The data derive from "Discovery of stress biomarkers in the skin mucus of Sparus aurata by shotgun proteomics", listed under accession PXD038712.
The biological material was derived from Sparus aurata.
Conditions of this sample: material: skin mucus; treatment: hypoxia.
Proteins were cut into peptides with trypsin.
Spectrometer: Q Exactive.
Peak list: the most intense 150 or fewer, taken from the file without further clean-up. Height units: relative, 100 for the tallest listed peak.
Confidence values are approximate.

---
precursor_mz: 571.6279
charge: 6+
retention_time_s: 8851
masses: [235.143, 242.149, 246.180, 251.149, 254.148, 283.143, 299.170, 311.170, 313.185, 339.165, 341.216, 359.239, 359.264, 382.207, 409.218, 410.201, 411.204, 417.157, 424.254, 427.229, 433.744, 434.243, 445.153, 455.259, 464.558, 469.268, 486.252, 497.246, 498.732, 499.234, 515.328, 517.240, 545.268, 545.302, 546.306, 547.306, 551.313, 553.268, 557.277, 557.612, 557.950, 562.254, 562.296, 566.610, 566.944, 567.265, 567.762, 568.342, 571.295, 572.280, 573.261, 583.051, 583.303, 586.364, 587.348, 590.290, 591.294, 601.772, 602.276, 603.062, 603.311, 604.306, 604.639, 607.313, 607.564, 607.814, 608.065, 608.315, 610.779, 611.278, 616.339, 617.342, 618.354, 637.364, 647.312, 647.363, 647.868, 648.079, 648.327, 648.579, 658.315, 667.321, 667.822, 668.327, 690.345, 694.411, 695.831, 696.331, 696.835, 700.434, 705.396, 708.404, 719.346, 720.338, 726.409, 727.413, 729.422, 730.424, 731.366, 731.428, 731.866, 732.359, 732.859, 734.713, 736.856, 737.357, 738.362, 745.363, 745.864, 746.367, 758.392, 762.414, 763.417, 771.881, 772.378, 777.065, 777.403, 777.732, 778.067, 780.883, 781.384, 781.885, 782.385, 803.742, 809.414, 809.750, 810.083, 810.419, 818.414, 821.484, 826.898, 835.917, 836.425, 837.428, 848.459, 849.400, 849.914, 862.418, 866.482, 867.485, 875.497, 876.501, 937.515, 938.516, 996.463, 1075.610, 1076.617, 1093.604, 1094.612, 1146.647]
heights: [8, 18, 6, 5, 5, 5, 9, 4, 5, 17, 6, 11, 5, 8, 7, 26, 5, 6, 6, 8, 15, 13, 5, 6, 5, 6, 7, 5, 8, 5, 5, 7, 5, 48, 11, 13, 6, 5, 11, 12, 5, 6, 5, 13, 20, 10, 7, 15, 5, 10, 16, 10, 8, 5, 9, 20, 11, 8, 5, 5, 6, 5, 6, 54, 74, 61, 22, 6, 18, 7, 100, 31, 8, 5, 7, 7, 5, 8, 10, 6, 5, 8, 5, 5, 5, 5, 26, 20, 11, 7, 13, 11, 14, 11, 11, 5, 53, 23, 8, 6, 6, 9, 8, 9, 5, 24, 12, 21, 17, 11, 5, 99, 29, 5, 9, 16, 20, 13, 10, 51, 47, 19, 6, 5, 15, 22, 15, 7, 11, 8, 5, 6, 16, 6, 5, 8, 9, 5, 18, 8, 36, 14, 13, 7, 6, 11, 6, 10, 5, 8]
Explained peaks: 359.239 (y3 +LAR); 545.302 (y5 +GE); 616.339 (y6 +A); 729.422 (y7 +L); 866.482 (y8 +H); 433.744 (y8^2+); 937.515 (y9 +A); 1093.604 (y11 +GV); 547.306 (y11^2+); 647.363 (y13^2+ +SI); 777.065 (y22^3+); 809.414 (y23^3+ +P); 242.149 (b2 +QL); 299.170 (b3 +G); 427.229 (b5 +GA); 590.290 (b6 +Y); 737.357 (b7 +F); 836.425 (b8 +V); 339.165 (b4-NH3); 409.218 (b5-H2O); 410.201 (b5-NH3); 573.261 (b6-NH3); 719.346 (b7-H2O); 720.338 (b7-NH3); 818.414 (b8-H2O); 562.296 (a6); 341.216 (int(IGVA)); 411.204 (b5-NH3 iso1); 434.243 (y8^2+ iso1); 546.306 (y5 iso1); 591.294 (b6 iso1); 617.342 (y6 iso1); 647.868 (y13^2+ iso1); 730.424 (y7 iso1); 731.428 (y7 iso2); 738.362 (b7 iso1); 777.403 (y22^3+ iso1); 777.732 (y22^3+ iso2); 778.067 (y22^3+ iso3); 809.750 (y23^3+ iso1); 810.083 (y23^3+ iso2); 810.419 (y23^3+ iso3); 837.428 (b8 iso1); 867.485 (y8 iso1); 938.516 (y9 iso1); 1094.612 (y11 iso1)
Best candidate: QLGGAYFVYPGASHNRFEHSIGVAHLAGELAR
Posterior probability: 99%
Also possible: -
PTMs: none
Chemical formula: C155H230N46O43
Explained intensity: 38%
Cleavages seen: 16 of 31
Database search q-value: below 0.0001
Order not shown by the fragments: Q1-L2, G4-A5, G11-H19, S20-I21, G22-V23, G28-E29, L30-R32